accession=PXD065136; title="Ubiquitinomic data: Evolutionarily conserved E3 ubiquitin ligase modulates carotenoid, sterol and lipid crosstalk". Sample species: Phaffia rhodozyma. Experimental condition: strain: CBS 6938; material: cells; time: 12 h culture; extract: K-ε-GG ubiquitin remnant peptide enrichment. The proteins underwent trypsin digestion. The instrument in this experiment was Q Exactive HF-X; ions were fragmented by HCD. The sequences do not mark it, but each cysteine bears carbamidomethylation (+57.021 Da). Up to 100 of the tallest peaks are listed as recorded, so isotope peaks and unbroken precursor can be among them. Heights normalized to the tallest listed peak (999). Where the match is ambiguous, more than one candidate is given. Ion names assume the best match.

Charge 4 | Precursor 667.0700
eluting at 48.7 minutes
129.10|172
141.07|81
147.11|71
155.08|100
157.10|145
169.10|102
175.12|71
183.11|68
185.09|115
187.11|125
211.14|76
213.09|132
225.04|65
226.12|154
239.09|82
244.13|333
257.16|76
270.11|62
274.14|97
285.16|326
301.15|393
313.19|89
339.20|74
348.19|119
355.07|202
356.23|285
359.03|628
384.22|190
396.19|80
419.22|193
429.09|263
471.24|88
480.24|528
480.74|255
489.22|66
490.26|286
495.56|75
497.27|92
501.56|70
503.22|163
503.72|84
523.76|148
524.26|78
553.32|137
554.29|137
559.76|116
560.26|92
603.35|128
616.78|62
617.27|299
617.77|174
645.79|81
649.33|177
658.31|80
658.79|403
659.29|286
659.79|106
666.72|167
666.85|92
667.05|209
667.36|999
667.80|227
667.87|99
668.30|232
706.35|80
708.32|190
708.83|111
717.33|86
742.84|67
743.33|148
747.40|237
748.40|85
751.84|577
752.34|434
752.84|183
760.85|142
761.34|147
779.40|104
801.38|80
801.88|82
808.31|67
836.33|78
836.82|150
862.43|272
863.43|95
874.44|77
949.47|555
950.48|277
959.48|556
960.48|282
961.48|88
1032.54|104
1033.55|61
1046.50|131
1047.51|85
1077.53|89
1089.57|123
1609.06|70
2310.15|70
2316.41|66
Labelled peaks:
ion	m/z
y1 +K	147.11
y4 +SGG	348.19
y5 +A	419.22
y6 +A	490.26
y7 +L	603.35
y9 +GS	747.40
y10 +D	862.43
y11 +P	959.48
y11++	480.24
y12 +S	1046.50
y12++	523.76
b9++	503.22
b10++ +I	559.76
b11++ +N(deam)	617.27
b13++ +TV	717.33
b14++ +S	760.85
y1-H2O	129.10
y2-NH3	187.11
y3-NH3	244.13
y11-H2O++	471.24
b12-H2O++	658.79
b13-H2O++	708.32
b14-H2O++	751.84
b15-H2O++	801.38
internal-PDG	270.11
internal-SVS	274.14
y11++ 13C	480.74
b9++ 13C	503.72
y12++ 13C	524.26
b10++ 13C	560.26
b11++ 13C	617.77
b12-H2O++ 13C	659.29
b12-H2O++ 13C2	659.79
b13-H2O++ 13C	708.83
y9 13C	748.40
b14-H2O++ 13C	752.34
b14-H2O++ 13C2	752.84
b14++ 13C	761.34
b15-H2O++ 13C	801.88
y10 13C	863.43
y11 13C	960.48
y11 13C2	961.48
y12 13C	1047.51
Leading candidate: TNHHGHTGYIN(deam)TVSVSPDGSLAASGGK
Conf.: 0.95
PTMs: deamidation on N11; Formula: C112H173N35O41; Theoretical neutral mass: 2664.2528 Da; Mass error: -0.7 ppm; Backbone bonds with an ion: 14 of 26; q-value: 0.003; Protein: G protein beta subunit-like protein (A0A0F7SLI5); Protein positions: 215-241; Species: Phaffia rhodozyma; Residues the ladder does not order: T1-Y9, T12-V13, G19-S20, S24-G26